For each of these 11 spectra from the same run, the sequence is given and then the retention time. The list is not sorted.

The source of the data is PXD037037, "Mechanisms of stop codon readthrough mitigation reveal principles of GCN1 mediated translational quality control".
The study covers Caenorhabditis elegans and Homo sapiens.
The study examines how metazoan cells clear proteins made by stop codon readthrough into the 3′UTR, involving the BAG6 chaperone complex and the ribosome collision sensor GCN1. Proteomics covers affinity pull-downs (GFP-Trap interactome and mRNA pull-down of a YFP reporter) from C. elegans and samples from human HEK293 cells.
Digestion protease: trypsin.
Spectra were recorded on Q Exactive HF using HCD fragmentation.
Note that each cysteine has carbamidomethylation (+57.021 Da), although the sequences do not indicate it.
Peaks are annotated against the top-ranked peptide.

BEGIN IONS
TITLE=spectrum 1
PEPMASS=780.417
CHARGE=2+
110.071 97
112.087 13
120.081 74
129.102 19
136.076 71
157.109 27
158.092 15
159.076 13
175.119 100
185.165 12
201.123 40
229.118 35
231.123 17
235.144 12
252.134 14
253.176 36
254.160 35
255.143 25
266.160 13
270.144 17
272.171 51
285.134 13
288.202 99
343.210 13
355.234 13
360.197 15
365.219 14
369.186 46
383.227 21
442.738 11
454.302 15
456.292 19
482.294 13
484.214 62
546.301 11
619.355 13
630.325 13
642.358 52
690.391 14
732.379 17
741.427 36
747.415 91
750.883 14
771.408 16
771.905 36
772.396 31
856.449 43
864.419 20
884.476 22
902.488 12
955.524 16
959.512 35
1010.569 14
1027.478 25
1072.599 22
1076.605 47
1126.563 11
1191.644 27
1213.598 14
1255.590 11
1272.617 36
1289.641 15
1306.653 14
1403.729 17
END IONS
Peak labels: 175.12 is y1+ +R | 288.20 is y2+ +L | 1076.61 is y9+ | 1191.64 is y10+ +D | 1306.65 is y11+ +D | 254.16 is b2+ +RP | 369.19 is b3+ +D | 484.21 is b4+ +D | 1272.62 is b11+ | 157.11 is y1-H2O+ | 158.09 is y1-NH3+ | 1289.64 is y11-NH3+ | 1027.48 is b9-NH3+ | 1255.59 is b11-NH3+ | 771.41 is prec-H2O++ | 771.91 is prec-NH3++ | 112.09 is imm R-NH3 | 120.08 is imm F
Interpretation: RPDDTAFQIVELR
Conf.: 90%
Probably co-isolated: KHPDADSLYVEEVDVGEIAPR/3 at m/z 780.39, with 266.16 is b2+ | 272.17 is y2+ | 343.21 is y3+ | 456.29 is y4+ | 642.36 is y6+ | 741.43 is y7+ | 856.45 is y8+ | 864.42 is b8+ | 1213.60 is y11+
Retention time: 75.3 min

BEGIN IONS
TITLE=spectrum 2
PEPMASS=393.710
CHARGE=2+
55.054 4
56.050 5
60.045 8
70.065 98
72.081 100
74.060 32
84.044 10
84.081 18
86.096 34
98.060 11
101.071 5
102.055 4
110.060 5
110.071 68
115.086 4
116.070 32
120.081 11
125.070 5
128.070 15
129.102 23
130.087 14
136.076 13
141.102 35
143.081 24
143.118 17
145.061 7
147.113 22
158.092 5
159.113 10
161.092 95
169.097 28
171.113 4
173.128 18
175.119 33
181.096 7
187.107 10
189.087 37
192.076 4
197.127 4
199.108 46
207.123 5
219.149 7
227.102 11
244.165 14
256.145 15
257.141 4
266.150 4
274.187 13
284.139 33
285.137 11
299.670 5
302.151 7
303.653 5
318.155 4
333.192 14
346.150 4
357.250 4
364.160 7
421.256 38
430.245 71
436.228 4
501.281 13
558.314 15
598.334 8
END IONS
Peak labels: 147.11 is y1+ +K | 333.19 is y2+ +W | 430.25 is y3+ +P | 501.28 is y4+ +A | 598.33 is y5+ +P | 299.67 is y5++ | 189.09 is b2+ +TS | 129.10 is y1-H2O+ | 130.09 is y1-NH3+ | 74.06 is a1+ | 161.09 is a2+ | 266.15 is internal PAP | 60.05 is imm S | 70.07 is imm P | 84.08 is imm K-NH3
Interpretation: TSPAPWK
Conf.: 99%
Retention time: 27.4 min

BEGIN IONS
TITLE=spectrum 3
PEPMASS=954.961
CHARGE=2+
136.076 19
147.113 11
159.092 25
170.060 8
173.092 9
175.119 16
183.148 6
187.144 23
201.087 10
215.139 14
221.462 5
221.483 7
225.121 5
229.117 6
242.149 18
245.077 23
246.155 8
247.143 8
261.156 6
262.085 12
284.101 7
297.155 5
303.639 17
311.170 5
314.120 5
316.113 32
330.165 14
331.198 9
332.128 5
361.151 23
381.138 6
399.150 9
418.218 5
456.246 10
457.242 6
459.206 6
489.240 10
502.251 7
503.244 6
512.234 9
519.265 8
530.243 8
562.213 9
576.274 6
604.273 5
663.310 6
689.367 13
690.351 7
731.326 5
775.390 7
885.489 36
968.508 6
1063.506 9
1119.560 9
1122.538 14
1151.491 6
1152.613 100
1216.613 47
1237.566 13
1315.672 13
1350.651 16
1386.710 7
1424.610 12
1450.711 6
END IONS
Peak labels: 175.12 is y1+ +R | 418.22 is y3+ +GW | 519.27 is y4+ +T | 689.37 is y6+ +GI | 885.49 is y8+ +PV | 1119.56 is y10+ +SM(ox) | 1216.61 is y11+ +P | 1450.71 is y13+ +AY | 215.14 is b2+ +TI | 330.17 is b3+ +D | 459.21 is b4+ +E | 530.24 is b5+ +A | 1152.61 is y11-CH4SO+ | 1315.67 is y12-CH4SO+ | 1386.71 is y13-CH4SO+ | 512.23 is b5-H2O+ | 187.14 is a2+ | 502.25 is a5+ | 332.13 is internal PSM(ox) | 136.08 is imm Y | 159.09 is imm W
Interpretation: TIDEAYPSM(ox)PVGITGWR
Conf.: 99%
Probably co-isolated: AEDGSVIDYELIDQDAR/2 at m/z 954.94, with 201.09 is b2+ | 246.16 is y2+ | 316.11 is b3+ | 489.24 is y4+ | 1122.54 is y9+ | 1237.57 is y10+ | 1350.65 is y11+
Retention time: 82.9 min

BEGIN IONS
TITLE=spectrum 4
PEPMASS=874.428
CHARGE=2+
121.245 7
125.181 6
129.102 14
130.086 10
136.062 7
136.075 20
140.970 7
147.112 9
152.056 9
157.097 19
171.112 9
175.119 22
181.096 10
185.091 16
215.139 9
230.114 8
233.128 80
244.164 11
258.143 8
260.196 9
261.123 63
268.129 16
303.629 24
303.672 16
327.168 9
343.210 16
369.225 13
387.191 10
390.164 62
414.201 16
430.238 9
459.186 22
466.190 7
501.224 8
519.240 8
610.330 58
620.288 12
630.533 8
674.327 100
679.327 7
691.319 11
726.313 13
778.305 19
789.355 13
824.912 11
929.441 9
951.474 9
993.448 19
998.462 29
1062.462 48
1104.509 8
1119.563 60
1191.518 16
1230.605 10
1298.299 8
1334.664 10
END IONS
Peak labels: 147.11 is y1+ +K | 519.24 is y4+ +NEE | 620.29 is y5+ +T | 691.32 is y6+ +A | 951.47 is y8+ +FL | 1119.56 is y10+ +PA | 1334.66 is y12+ +SQ | 185.09 is b2+ +SP | 414.20 is b4+ +TQ | 501.22 is b5+ +S | 129.10 is y1-H2O+ | 130.09 is y1-NH3+ | 387.19 is y3-H2O+ | 1230.61 is y11-NH3+ | 268.13 is b3-H2O+ | 157.10 is a2+ | 258.14 is a3+ | 327.17 is internal PTQ
Interpretation: SPTQSQPAFLATNEEK
Conf.: 99%
Retention time: 51.1 min

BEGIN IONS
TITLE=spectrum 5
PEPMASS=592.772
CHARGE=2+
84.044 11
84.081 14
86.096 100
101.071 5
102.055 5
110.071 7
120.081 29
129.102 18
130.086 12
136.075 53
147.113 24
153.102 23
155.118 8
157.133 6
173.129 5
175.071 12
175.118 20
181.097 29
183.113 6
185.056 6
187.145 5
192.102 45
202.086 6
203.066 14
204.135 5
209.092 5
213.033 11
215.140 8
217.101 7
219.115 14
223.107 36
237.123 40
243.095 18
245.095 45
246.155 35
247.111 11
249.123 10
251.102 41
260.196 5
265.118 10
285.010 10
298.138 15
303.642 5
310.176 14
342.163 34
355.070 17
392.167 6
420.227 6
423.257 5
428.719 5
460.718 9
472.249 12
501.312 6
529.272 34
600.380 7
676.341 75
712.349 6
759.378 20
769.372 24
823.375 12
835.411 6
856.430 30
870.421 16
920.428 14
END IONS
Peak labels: 175.12 is y1+ +R | 246.16 is y2+ +A | 472.25 is y4+ +PE | 529.27 is y5+ +G | 676.34 is y6+ +F | 823.38 is y7+ +M(ox) | 920.43 is y8+ +P | 460.72 is y8++ | 265.12 is b2+ +YT | 759.38 is y7-CH4SO+ | 856.43 is y8-CH4SO+ | 428.72 is y8-CH4SO++ | 247.11 is b2-H2O+ | 237.12 is a2+ | 298.14 is internal PEA | 84.04 is imm E-H2O | 102.06 is imm E | 120.08 is imm F | 136.08 is imm Y
Interpretation: YTPM(ox)FGPEAR
Conf.: 99%
Probably co-isolated: DSLTGSSDLYK/2 at m/z 593.28, with 147.11 is y1+ | 203.07 is b2+ | 310.18 is y2+ | 423.26 is y3+ | 712.35 is y6+ | 769.37 is y7+ | 870.42 is y8+
Retention time: 45.7 min

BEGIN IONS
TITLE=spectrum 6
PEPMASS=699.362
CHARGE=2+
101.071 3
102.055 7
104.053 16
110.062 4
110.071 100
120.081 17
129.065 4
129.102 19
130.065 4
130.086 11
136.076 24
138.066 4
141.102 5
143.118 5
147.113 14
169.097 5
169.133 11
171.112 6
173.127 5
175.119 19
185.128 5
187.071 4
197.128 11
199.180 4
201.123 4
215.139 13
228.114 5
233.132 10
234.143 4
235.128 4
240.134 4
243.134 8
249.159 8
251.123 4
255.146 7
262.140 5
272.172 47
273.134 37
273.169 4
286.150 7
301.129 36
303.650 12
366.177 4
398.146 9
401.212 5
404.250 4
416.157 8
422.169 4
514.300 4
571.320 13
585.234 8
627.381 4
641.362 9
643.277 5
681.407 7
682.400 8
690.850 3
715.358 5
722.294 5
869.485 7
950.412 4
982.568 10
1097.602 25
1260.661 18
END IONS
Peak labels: 175.12 is y1+ +R | 272.17 is y2+ +P | 401.21 is y3+ +E | 514.30 is y4+ +L | 627.38 is y5+ +L | 869.49 is y7+ +NQ | 982.57 is y8+ +L | 1097.60 is y9+ +D | 1260.66 is y10+ +Y | 301.13 is b2+ +HY | 416.16 is b3+ +D | 643.28 is b5+ +LN | 255.15 is y2-NH3+ | 398.15 is b3-H2O+ | 273.13 is a2+ | 690.85 is prec-NH3++ | 215.14 is internal LE-CO | 243.13 is internal LE | 101.07 is imm Q | 102.06 is imm E | 110.07 is imm H | 136.08 is imm Y
Interpretation: HYDLNQLLEPR
Conf.: 99%
Retention time: 71.2 min

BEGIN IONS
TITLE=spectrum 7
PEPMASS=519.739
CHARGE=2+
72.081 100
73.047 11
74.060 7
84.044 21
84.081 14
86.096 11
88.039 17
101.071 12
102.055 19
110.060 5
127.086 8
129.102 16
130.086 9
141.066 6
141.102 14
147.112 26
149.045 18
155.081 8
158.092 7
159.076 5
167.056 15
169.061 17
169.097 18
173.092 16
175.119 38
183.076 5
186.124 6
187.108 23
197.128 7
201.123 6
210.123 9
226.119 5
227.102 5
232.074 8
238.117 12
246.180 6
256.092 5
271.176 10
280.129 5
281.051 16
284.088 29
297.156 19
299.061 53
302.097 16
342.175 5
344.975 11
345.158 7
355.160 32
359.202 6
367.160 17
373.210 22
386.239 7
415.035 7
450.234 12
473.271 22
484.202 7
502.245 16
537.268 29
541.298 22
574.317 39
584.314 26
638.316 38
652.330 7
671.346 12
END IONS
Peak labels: 147.11 is y1+ +K | 246.18 is y2+ +V | 450.23 is y4+ +GM(ox) | 537.27 is y5+ +S | 638.32 is y6+ +T | 302.10 is b3+ +EGD | 129.10 is y1-H2O+ | 130.09 is y1-NH3+ | 386.24 is y4-CH4SO+ | 473.27 is y5-CH4SO+ | 574.32 is y6-CH4SO+ | 169.06 is b2-H2O+ | 284.09 is b3-H2O+ | 484.20 is b5-H2O+ | 102.06 is a1+ | 159.08 is a2+ | 72.08 is imm V | 74.06 is imm T | 84.04 is imm E-H2O | 84.08 is imm K-NH3 | 88.04 is imm D
Interpretation: EGDVTSGM(ox)VK
Conf.: 99%
Retention time: 14.4 min

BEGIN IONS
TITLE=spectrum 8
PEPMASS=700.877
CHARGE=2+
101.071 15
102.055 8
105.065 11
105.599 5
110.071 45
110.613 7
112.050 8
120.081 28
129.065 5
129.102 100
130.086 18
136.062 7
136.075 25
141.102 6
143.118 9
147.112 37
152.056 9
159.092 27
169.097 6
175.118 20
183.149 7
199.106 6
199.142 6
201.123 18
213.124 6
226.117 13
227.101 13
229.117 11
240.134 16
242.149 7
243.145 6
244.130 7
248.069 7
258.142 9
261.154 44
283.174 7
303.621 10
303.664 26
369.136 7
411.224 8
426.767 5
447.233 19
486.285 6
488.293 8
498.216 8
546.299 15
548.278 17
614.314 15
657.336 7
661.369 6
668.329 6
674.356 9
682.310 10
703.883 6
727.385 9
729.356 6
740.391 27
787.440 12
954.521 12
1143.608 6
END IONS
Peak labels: 147.11 is y1+ +K | 261.15 is y2+ +N | 447.23 is y3+ +W | 546.30 is y4+ +V | 674.36 is y5+ +Q | 787.44 is y6+ +I | 1143.61 is y9+ +EQV | 258.14 is b2+ +KE | 614.31 is b5+ +EQV | 727.39 is b6+ +I | 954.52 is b8+ +QV | 129.10 is y1-H2O+ | 130.09 is y1-NH3+ | 243.15 is y2-H2O+ | 244.13 is y2-NH3+ | 657.34 is y5-NH3+ | 240.13 is b2-H2O+ | 498.22 is b4-NH3+ | 101.07 is imm Q | 102.06 is imm E | 159.09 is imm W
Interpretation: KEEQVIQVWNK
Conf.: 99%
Retention time: 46.3 min

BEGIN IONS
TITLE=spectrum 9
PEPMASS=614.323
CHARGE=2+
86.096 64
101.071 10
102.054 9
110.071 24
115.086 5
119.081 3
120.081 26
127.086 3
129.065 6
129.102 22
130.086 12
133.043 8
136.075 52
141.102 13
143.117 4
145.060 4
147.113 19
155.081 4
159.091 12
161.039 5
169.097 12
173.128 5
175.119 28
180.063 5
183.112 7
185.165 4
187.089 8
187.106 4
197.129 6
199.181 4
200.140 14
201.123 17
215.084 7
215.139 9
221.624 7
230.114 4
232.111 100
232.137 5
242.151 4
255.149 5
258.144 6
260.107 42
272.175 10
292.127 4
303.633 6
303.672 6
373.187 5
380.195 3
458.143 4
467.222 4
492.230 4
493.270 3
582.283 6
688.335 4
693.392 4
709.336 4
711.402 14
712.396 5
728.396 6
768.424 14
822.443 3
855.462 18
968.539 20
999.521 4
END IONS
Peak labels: 147.11 is y1+ +K | 711.40 is y6+ | 768.42 is y7+ +G | 855.46 is y8+ +S | 968.54 is y9+ +L | 260.11 is b2+ +CV | 373.19 is b3+ +L | 129.10 is y1-H2O+ | 130.09 is y1-NH3+ | 258.14 is y2-H2O+ | 693.39 is y6-H2O+ | 133.04 is a1+ | 232.11 is a2+ | 127.09 is internal GP-CO | 145.06 is internal SG | 155.08 is internal GP | 173.13 is internal LS-CO | 183.11 is internal LS-H2O | 201.12 is internal LS | 242.15 is internal QL | 380.20 is internal GPPQ | 86.10 is imm L/I | 101.07 is imm Q | 102.05 is imm E
Interpretation: CVLSGPPQLEK
Conf.: 99%
Retention time: 56.4 min

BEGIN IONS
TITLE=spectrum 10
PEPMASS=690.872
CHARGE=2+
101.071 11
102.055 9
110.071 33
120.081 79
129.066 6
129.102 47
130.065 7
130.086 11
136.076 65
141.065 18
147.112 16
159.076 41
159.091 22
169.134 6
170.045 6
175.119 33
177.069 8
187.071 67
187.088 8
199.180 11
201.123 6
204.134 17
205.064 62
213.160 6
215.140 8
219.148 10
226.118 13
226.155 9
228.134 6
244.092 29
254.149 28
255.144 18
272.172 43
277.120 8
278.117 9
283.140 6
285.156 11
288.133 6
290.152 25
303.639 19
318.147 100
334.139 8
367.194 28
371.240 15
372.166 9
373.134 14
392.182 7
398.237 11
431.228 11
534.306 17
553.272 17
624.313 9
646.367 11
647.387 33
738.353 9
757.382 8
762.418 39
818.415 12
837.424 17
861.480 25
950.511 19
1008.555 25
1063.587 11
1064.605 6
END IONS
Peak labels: 147.11 is y1+ +K | 204.13 is y2+ +G | 367.19 is y3+ +Y | 553.27 is y4+ +W | 624.31 is y5+ +A | 738.35 is y6+ +N | 837.42 is y7+ +V | 950.51 is y8+ +I | 1063.59 is y9+ +I | 205.06 is b2+ +M(ox)G | 318.15 is b3+ +L | 431.23 is b4+ +I | 129.10 is y1-H2O+ | 130.09 is y1-NH3+ | 141.07 is b2-CH4SO+ | 254.15 is b3-CH4SO+ | 177.07 is a2+ | 290.15 is a3+ | 285.16 is internal VNA | 372.17 is internal NAW | 398.24 is internal IVNA | 136.08 is imm Y | 159.09 is imm W
Interpretation: M(ox)GLIIVNAWYGK
Conf.: 99%
Retention time: 94.6 min

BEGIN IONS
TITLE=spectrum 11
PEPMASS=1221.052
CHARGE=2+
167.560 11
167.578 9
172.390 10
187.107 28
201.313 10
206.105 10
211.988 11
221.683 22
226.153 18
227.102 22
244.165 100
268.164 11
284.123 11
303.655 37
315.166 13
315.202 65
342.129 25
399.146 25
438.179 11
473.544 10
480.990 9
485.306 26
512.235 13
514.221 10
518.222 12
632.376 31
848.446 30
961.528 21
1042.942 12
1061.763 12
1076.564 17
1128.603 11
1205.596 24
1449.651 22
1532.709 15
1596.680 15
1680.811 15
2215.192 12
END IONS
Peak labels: 244.17 is y2+ +PK | 315.20 is y3+ +A | 485.31 is y5+ +GI | 632.38 is y6+ +F | 848.45 is y8+ +SE | 961.53 is y9+ +L | 1076.56 is y10+ +D | 1205.60 is y11+ +E | 1449.65 is y13+ +DE | 1596.68 is y14+ +M(ox) | 1042.94 is y18++ | 187.11 is b2+ +SV | 226.15 is y2-H2O+ | 1532.71 is y14-CH4SO+ | 227.10 is internal PE | 268.16 is internal LGP | 284.12 is internal GPE | 342.13 is internal PED | 399.15 is internal GPED
Interpretation: SVLGPEDFM(ox)DEEDLSEFGIAPK
Conf.: 99%
Retention time: 109.9 min